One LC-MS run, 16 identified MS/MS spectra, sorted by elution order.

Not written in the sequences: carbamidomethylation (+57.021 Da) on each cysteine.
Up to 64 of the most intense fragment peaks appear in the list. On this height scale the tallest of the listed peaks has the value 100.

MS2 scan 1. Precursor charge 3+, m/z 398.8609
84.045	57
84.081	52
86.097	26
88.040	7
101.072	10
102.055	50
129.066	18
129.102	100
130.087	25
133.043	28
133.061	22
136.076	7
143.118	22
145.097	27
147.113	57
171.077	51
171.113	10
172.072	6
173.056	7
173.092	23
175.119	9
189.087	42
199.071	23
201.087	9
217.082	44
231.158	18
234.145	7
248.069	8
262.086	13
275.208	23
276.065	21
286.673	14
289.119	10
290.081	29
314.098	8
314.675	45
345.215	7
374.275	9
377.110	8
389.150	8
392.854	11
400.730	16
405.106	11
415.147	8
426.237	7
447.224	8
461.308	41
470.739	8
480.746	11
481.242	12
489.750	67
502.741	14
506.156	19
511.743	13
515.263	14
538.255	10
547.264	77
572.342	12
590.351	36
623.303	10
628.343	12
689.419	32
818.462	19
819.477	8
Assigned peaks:
y1+ 147.113
y2+ 275.208
y3+ 374.275
y4+ 461.308
y4++ 231.158
y5+ 590.351
y6+ 689.419
y6++ 345.215
y7+ 818.462
y8++ 489.750
y9++ 547.264
b2+ 217.082
b3+ 377.110
b4+ 506.156
y1-H2O+ 129.102
y1-NH3+ 130.087
y5-H2O+ 572.342
y5-H2O++ 286.673
y7-H2O++ 400.730
y8-H2O++ 480.746
y9-H2O++ 538.255
b2-H2O+ 199.071
a2+ 189.087
precursor-H2O+++ 392.854
internal-DC-CO 248.069
internal-CE-CO 262.086
internal-DC 276.065
internal-CE 290.081
internal-CEV 389.150
internal-DCE 405.106
imm(E-H2O) 84.045
imm(K-NH3) 84.081
imm(D) 88.040
imm(E) 102.055
imm(C(cam)) 133.043
Leading candidate: TDCEVESVKK
Posterior probability: 99%

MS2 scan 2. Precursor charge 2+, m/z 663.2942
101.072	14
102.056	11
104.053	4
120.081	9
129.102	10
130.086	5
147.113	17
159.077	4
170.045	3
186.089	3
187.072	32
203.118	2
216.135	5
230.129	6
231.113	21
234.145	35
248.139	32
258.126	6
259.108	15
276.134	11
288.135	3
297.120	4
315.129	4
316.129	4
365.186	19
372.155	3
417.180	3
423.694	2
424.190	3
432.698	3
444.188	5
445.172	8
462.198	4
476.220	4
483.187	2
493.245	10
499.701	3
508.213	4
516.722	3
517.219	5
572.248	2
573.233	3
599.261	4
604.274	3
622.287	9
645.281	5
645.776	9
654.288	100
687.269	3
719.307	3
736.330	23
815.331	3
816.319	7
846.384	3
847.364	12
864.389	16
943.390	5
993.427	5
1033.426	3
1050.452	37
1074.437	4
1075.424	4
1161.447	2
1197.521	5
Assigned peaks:
y1+ 147.113
y2+ 234.145
y3+ 365.186
y4+ 493.245
y5+ 622.287
y6+ 736.330
y7+ 864.389
y7++ 432.698
y8+ 993.427
y9+ 1050.452
y10+ 1197.521
y10++ 599.261
b2+ 276.134
b4+ 462.198
y1-H2O+ 129.102
y1-NH3+ 130.086
y2-H2O+ 216.135
y4-NH3+ 476.220
y5-H2O+ 604.274
y6-NH3+ 719.307
y7-H2O+ 846.384
y7-NH3+ 847.364
y7-H2O++ 423.694
y9-NH3+ 1033.426
y9-H2O++ 516.722
y9-NH3++ 517.219
b2-H2O+ 258.126
b2-NH3+ 259.108
b3-NH3+ 316.129
b4-H2O+ 444.188
b4-NH3+ 445.172
b5-H2O+ 572.248
b5-NH3+ 573.233
b6-NH3+ 687.269
b7-H2O+ 815.331
b7-NH3+ 816.319
b8-H2O+ 943.390
b9-H2O+ 1074.437
b9-NH3+ 1075.424
a1+ 101.072
a2+ 248.139
precursor-H2O++ 654.288
internal-GE-CO 159.077
internal-GE 187.072
internal-GEQ-H2O 297.120
internal-GEQ 315.129
internal-EQN 372.155
imm(E) 102.056
imm(M) 104.053
imm(F) 120.081
Leading candidate: QFGEQNEQMSK
Posterior probability: 99%

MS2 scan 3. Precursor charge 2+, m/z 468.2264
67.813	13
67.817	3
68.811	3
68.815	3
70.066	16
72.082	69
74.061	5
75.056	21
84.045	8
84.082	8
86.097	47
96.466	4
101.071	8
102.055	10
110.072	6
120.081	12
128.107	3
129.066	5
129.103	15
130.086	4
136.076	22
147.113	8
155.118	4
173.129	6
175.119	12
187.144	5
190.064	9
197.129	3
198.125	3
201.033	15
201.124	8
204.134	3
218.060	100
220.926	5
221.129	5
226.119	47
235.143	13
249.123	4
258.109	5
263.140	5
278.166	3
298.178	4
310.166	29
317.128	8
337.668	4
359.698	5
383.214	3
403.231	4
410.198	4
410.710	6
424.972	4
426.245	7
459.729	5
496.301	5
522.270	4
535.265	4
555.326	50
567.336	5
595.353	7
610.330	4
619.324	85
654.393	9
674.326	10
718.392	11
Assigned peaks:
y1+ 175.119
y4+ 522.270
y5+ 619.324
y5++ 310.166
y6+ 718.392
y6++ 359.698
b2+ 218.060
b3+ 317.128
y5-CH4SO+ 555.326
y5-CH4SO++ 278.166
y6-CH4SO+ 654.393
a2+ 190.064
internal-TV-CO 173.129
internal-VP 197.129
internal-TV 201.124
internal-VPT 298.178
imm(P) 70.066
imm(V) 72.082
imm(T) 74.061
Leading candidate: GCVPTVM[Oxidation]R
Posterior probability: 90%

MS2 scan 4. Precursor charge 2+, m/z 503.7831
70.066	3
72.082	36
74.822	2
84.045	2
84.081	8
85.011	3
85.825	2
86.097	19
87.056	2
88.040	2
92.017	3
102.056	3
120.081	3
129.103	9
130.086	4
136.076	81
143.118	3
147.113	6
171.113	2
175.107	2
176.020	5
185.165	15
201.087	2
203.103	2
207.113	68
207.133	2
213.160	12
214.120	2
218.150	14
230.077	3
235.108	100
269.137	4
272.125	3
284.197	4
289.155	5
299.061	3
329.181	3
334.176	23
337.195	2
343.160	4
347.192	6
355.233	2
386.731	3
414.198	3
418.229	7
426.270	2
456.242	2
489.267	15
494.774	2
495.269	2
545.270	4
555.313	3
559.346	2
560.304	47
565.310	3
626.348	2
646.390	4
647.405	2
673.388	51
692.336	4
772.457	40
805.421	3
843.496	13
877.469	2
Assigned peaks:
y1+ 147.113
y2+ 218.150
y3+ 347.192
y4+ 418.229
y5+ 489.267
y6+ 560.304
y7+ 673.388
y7++ 337.195
y8+ 772.457
y8++ 386.731
y9+ 843.496
b2+ 235.108
b3+ 334.176
y1-H2O+ 129.103
y1-NH3+ 130.086
y3-H2O+ 329.181
a2+ 207.113
precursor-H2O++ 494.774
precursor-NH3++ 495.269
internal-AV-CO 143.118
internal-AV 171.113
internal-VL-CO 185.165
internal-AE 201.087
internal-VL 213.160
internal-AAA 214.120
internal-AAE 272.125
internal-AVL 284.197
internal-AAAE 343.160
internal-AVLA 355.233
imm(V) 72.082
imm(E-H2O) 84.045
imm(K-NH3) 84.081
imm(L/I) 86.097
imm(E) 102.056
imm(Y) 136.076
Leading candidate: YAVLAAAEAK
Posterior probability: 99%

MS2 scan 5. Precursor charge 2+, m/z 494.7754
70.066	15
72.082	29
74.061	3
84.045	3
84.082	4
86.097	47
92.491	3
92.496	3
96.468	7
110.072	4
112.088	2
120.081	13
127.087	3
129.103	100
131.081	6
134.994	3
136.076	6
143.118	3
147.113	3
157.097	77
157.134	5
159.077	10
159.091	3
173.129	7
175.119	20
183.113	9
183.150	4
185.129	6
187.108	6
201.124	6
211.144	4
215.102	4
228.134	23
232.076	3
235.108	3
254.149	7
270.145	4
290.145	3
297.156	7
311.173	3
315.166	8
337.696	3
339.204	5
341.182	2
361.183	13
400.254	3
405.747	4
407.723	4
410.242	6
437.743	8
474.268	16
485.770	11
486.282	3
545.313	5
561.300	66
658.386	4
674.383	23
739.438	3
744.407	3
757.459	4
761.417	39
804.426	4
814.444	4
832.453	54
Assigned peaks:
y1+ 175.119
y2+ 290.145
y3+ 361.183
y4+ 474.268
y5+ 561.300
y6+ 674.383
y6++ 337.696
y7+ 761.417
y8+ 832.453
b2+ 157.097
b3+ 228.134
b4+ 315.166
y8-H2O++ 407.723
b4-H2O+ 297.156
b5-H2O+ 410.242
a2+ 129.103
precursor-H2O++ 485.770
internal-AS-CO 131.081
internal-IA-CO 157.134
internal-AS 159.077
internal-SL-CO 173.129
internal-SL-H2O 183.113
internal-IA 185.129
internal-SL 201.124
imm(V) 72.082
imm(L/I) 86.097
imm(R-NH3) 112.088
Leading candidate: GVASLSIADR
Posterior probability: 99%

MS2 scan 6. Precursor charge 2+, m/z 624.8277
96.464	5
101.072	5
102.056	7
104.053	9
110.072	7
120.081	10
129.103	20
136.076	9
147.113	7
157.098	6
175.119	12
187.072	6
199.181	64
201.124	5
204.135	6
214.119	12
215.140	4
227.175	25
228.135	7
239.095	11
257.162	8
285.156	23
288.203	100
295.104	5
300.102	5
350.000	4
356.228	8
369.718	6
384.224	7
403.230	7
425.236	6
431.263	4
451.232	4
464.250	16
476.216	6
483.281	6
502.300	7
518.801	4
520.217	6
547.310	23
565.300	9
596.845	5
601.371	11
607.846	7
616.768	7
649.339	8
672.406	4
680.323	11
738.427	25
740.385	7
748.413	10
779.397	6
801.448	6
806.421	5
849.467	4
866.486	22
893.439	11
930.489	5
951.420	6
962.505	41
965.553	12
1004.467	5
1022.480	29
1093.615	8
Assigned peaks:
y1+ 147.113
y2+ 204.135
y4+ 464.250
y5+ 565.300
y6+ 680.323
y7+ 779.397
y8+ 893.439
y9+ 1022.480
b2+ 227.175
y1-H2O+ 129.103
y9-H2O+ 1004.467
a2+ 199.181
imm(E) 102.056
imm(Y) 136.076
Leading candidate: LIENVDTPYGK
Posterior probability: 99%
Probably co-isolated: GVGAVQHVVDLR, 2+, precursor 625.36. Ions: b2+ 157.098, y1+ 175.119, b3+ 214.119, b4+ 285.156, y2+ 288.203, b5+ 384.224, y3+ 403.230, y4+ 502.300, y5+ 601.371, b7+ 649.339, y6+ 738.427, b8+ 748.413, y7+ 866.486, b10+ 962.505, y8+ 965.553, y10+ 1093.615

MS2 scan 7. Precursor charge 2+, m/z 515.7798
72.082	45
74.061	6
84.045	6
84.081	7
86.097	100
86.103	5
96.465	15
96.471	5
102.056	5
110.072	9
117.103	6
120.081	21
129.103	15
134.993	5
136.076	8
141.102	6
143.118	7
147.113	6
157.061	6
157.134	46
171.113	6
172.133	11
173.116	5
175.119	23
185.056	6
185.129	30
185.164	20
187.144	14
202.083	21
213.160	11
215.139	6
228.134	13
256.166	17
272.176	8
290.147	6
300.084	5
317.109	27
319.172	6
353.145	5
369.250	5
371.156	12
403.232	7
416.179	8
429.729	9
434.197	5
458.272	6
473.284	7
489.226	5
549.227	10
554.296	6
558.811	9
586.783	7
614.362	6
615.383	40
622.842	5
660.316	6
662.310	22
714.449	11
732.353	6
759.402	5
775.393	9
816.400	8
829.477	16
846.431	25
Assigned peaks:
y1+ 175.119
y2+ 290.147
y3+ 403.232
y5+ 615.383
y6+ 714.449
y7+ 829.477
b2+ 202.083
b3+ 317.109
b4+ 416.179
b2-NH3+ 185.056
b3-NH3+ 300.084
imm(V) 72.082
imm(L/I) 86.097
Leading candidate: SNDVVLLDR
Posterior probability: 99%

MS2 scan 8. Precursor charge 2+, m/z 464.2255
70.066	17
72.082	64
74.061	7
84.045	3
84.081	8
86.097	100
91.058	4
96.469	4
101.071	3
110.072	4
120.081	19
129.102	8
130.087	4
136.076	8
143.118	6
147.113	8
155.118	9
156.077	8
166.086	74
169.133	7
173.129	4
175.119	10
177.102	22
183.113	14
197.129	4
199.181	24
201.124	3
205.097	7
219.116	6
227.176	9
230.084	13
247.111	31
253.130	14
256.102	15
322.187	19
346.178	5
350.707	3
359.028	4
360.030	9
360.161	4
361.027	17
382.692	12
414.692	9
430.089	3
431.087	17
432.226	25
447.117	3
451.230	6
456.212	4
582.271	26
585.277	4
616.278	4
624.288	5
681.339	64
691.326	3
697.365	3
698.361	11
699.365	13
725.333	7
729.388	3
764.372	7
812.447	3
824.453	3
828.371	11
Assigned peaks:
y1+ 175.119
y2+ 322.187
y3+ 451.230
y4+ 582.271
y5+ 681.339
y6+ 828.371
y6++ 414.692
b2+ 247.111
b3+ 346.178
y6-CH4SO+ 764.372
y6-CH4SO++ 382.692
b2-CH4SO+ 183.113
a2+ 219.116
precursor-CH4SO++ 432.226
internal-VME 360.161
imm(V) 72.082
imm(E-H2O) 84.045
imm(F) 120.081
Leading candidate: VM[Oxidation]VMEFR
Posterior probability: 99%

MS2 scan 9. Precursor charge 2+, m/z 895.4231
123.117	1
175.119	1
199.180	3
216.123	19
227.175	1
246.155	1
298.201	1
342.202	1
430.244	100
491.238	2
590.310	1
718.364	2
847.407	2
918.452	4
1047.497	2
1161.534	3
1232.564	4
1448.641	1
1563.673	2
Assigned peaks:
y1+ 175.119
y2+ 246.155
y4+ 491.238
y5+ 590.310
y6+ 718.364
y7+ 847.407
y8+ 918.452
y9+ 1047.497
y10+ 1161.534
y11+ 1232.564
y13+ 1448.641
y14+ 1563.673
b2+ 227.175
b3+ 342.202
a2+ 199.180
Leading candidate: ILDSEANEAEQVNMAR
Posterior probability: 99%

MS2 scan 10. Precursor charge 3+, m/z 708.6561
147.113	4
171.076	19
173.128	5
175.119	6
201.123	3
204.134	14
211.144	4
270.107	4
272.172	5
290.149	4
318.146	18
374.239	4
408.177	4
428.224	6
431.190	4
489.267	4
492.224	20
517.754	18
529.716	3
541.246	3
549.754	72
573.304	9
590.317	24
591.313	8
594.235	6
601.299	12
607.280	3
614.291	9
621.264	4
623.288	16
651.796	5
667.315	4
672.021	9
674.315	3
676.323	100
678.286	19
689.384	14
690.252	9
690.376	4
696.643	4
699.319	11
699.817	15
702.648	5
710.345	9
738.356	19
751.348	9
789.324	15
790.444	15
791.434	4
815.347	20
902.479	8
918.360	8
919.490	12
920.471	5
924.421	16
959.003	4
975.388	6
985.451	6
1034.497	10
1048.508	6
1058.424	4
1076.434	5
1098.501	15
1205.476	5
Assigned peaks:
y1+ 147.113
y2+ 204.134
y4+ 374.239
y5+ 489.267
y6+ 590.317
y7+ 689.384
y8+ 790.444
y9+ 919.490
y10+ 1048.508
b6+ 690.252
b7+ 789.324
b8+ 918.360
b9+ 975.388
b10+ 1076.434
b11+ 1205.476
b3-H2O++ 171.076
b10-H2O+ 1058.424
b10-H2O++ 529.716
b11-H2O++ 594.235
precursor-H2O+++ 702.648
Leading candidate: KDDDSEVEGTEETVTDAVGK
Posterior probability: 99%

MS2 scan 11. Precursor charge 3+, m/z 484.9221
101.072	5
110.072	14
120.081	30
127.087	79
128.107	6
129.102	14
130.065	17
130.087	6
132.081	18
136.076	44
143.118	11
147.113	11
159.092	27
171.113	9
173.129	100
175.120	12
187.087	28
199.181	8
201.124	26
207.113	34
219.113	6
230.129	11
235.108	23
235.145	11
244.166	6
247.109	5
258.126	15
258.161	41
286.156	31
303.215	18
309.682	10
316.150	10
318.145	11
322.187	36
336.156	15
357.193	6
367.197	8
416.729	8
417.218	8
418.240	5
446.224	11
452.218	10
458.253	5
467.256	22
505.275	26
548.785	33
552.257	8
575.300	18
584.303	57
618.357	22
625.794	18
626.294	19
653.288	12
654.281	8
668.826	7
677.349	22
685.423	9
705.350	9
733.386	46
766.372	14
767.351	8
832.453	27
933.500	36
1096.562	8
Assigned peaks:
y1+ 147.113
y2+ 303.215
y3+ 418.240
y4+ 505.275
y5+ 618.357
y5++ 309.682
y6+ 733.386
y6++ 367.197
y7+ 832.453
y7++ 416.729
y8+ 933.500
y8++ 467.256
y9+ 1096.562
y9++ 548.785
y10++ 584.303
y11++ 677.349
b2+ 286.156
b3+ 357.193
y1-H2O+ 129.102
y1-NH3+ 130.087
y8-H2O++ 458.253
y10-H2O++ 575.300
y11-NH3++ 668.826
a2+ 258.161
internal-TV-CO 173.129
internal-TV 201.124
internal-AY-CO 207.113
internal-WA-CO 230.129
internal-AY 235.108
internal-WA 258.126
internal-TVD 316.150
internal-AYT-H2O 318.145
internal-AYT 336.156
imm(Y) 136.076
imm(W) 159.092
Leading candidate: VWAYTVDLSDRK
Posterior probability: 99%

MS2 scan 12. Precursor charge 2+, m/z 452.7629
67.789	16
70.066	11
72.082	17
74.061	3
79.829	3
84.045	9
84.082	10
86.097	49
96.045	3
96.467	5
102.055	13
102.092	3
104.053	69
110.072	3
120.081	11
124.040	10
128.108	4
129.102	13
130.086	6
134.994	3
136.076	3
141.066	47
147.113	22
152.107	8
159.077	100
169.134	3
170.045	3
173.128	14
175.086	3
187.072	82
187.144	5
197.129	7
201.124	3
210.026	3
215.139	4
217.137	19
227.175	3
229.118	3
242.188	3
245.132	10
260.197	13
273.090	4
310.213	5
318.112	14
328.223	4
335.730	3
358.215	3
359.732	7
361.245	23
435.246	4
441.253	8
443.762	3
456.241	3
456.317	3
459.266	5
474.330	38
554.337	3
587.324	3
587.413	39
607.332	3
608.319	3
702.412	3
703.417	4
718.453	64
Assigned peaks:
y1+ 147.113
y2+ 260.197
y3+ 361.245
y4+ 474.330
y5+ 587.413
y6+ 718.453
y6++ 359.732
b2+ 187.072
b3+ 318.112
y1-H2O+ 129.102
y1-NH3+ 130.086
y2-H2O+ 242.188
y4-H2O+ 456.317
a2+ 159.077
precursor-H2O++ 443.762
internal-LT-CO 187.144
internal-LT-H2O 197.129
internal-LT 215.139
internal-MI-CO 217.137
internal-IL 227.175
internal-MI 245.132
internal-ILT-H2O 310.213
internal-ILT 328.223
internal-MIL 358.215
internal-MILT 459.266
imm(T) 74.061
imm(E-H2O) 84.045
imm(K-NH3) 84.082
imm(L/I) 86.097
imm(E) 102.055
imm(M) 104.053
Leading candidate: GEMILTLK
Posterior probability: 99%

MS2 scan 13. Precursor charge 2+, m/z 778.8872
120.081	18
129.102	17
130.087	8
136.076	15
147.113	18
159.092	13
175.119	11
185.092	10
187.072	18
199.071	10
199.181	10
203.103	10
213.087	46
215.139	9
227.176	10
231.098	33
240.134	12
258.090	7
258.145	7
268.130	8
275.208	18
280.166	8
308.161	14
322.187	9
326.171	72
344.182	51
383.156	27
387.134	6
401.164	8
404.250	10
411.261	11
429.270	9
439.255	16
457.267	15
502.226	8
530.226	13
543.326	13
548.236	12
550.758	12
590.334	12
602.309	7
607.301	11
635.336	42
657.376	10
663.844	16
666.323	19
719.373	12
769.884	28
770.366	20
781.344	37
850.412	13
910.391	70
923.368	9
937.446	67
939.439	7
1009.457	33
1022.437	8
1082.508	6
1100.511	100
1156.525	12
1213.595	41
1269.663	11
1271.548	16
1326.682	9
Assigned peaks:
y1+ 147.113
y2+ 275.208
y3+ 404.250
y4+ 590.334
y5+ 719.373
y6+ 850.412
y7+ 937.446
y8+ 1100.511
y8++ 550.758
y9+ 1213.595
y9++ 607.301
y10+ 1326.682
y10++ 663.844
b2+ 231.098
b3+ 344.182
b4+ 457.267
y1-H2O+ 129.102
y1-NH3+ 130.087
y8-H2O+ 1082.508
b2-H2O+ 213.087
b3-H2O+ 326.171
b4-H2O+ 439.255
a2+ 203.103
a4+ 429.270
precursor-H2O++ 769.884
internal-LL-CO 199.181
internal-TL 215.139
internal-LL 227.176
internal-EK-H2O 240.134
internal-EK 258.145
imm(Y) 136.076
imm(W) 159.092
Leading candidate: ETLLYSMEWEKK
Posterior probability: 99%

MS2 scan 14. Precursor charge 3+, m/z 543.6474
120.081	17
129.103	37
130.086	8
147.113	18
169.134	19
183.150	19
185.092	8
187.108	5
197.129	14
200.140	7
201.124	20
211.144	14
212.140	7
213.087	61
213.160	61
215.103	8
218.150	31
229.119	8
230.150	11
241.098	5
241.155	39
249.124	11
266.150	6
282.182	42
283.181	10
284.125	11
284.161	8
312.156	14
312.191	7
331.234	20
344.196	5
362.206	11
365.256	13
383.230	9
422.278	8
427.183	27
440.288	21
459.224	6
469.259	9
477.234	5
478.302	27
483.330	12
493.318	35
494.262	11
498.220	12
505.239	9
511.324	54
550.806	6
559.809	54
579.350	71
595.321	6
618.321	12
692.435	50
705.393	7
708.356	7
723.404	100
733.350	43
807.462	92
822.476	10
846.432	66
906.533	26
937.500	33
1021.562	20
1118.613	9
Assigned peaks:
y1+ 147.113
y2+ 218.150
y3+ 331.234
y4+ 478.302
y5+ 579.350
y6+ 692.435
y7+ 807.462
y8+ 906.533
y9+ 1021.562
y10+ 1118.613
y10++ 559.809
b2+ 230.150
b4+ 440.288
b5+ 511.324
b7+ 723.404
b7++ 362.206
b8+ 822.476
b9+ 937.500
b9++ 469.259
y1-H2O+ 129.103
y1-NH3+ 130.086
y2-H2O+ 200.140
y2-NH3+ 201.124
y10-H2O++ 550.806
b2-H2O+ 212.140
b4-H2O+ 422.278
b5-H2O+ 493.318
b7-H2O+ 705.393
a5+ 483.330
internal-PI-CO 183.150
internal-PD-CO 185.092
internal-DV-CO 187.108
internal-PI 211.144
internal-PD 213.087
internal-DV 215.103
internal-DL 229.119
internal-TF 249.124
internal-PIA 282.182
internal-APD 284.125
internal-PDV 312.156
internal-TPI 312.191
internal-TPIA 383.230
internal-PDVD 427.183
internal-DLTF 477.234
internal-PIAPD 494.262
imm(F) 120.081
Leading candidate: KTPIAPDVDLTFLAK
Posterior probability: 99%

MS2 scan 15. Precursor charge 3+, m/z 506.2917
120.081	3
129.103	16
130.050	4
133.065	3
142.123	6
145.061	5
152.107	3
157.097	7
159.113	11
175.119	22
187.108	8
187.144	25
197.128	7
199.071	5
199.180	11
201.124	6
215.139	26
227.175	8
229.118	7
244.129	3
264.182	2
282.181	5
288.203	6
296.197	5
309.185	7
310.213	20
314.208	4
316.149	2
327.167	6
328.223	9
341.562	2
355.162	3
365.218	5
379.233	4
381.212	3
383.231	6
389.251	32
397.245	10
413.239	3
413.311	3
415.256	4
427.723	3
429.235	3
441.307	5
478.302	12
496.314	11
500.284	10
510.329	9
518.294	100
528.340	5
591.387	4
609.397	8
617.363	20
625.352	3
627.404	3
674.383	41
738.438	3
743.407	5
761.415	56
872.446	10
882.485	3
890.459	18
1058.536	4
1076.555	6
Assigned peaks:
y1+ 175.119
y2+ 288.203
y3+ 389.251
y4+ 518.294
y5+ 617.363
y5++ 309.185
y6+ 674.383
y7+ 761.415
y7++ 381.212
y8+ 890.459
y10+ 1076.555
b2+ 215.139
b3+ 328.223
b4+ 441.307
b5+ 528.340
b6+ 627.404
y7-H2O+ 743.407
y8-H2O+ 872.446
b2-H2O+ 197.128
b3-H2O+ 310.213
b5-H2O+ 510.329
b6-H2O+ 609.397
b7-H2O+ 738.438
a2+ 187.144
a4+ 413.311
precursor-H2O+++ 500.284
internal-GV-CO 129.103
internal-SG 145.061
internal-GV 157.097
internal-SV-CO 159.113
internal-SV 187.108
internal-LL-CO 199.180
internal-LS 201.124
internal-LL 227.175
internal-VE 229.118
internal-SGV 244.129
internal-LLS-H2O 296.197
internal-LLS 314.208
internal-SVE 316.149
internal-TLLS 415.256
internal-LSVE 429.235
Leading candidate: LTLLSVESGVETIR
Posterior probability: 99%

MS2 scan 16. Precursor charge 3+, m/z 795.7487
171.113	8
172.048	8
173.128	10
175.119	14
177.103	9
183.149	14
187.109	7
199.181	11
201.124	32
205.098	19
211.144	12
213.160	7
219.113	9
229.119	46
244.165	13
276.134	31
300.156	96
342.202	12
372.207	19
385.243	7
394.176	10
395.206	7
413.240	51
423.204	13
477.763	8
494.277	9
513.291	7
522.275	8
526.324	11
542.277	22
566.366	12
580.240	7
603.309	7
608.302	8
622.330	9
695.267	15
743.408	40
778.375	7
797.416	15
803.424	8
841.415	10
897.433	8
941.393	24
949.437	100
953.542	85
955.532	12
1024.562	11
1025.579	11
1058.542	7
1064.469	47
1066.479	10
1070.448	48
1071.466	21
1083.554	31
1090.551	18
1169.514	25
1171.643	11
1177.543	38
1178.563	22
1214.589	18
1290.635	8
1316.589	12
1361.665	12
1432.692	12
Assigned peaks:
y1+ 175.119
y7+ 743.408
y7++ 372.207
y9+ 953.542
y10+ 1024.562
y11+ 1171.643
b7+ 841.415
b8++ 477.763
b9+ 1083.554
b9++ 542.277
b10+ 1214.589
b11+ 1361.665
b12+ 1432.692
a2+ 199.181
Leading candidate: ILHGEQYIEMFAPLPAEGTLR
Posterior probability: 90%

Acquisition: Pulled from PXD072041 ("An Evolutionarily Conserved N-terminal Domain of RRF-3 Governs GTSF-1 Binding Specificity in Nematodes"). Species listed for the study: Caenorhabditis briggsae and Pristionchus pacificus. Gravid adult lysate immunoprecipitation; short SDS-PAGE run, in-gel trypsin digestion, StageTip desalting; nano-LC C18 94 min gradient on Q Exactive Plus, top 10 data-dependent acquisition, label-free quantification with MaxQuant. The sample: material: whole animals (gravid adults); genotype: wild type; treatment: IgG control (rabbit IgG); time: adult; extract: immunoprecipitation. Proteins were proteolysed with trypsin. Precursors were fragmented using HCD; instrument: Q Exactive Plus.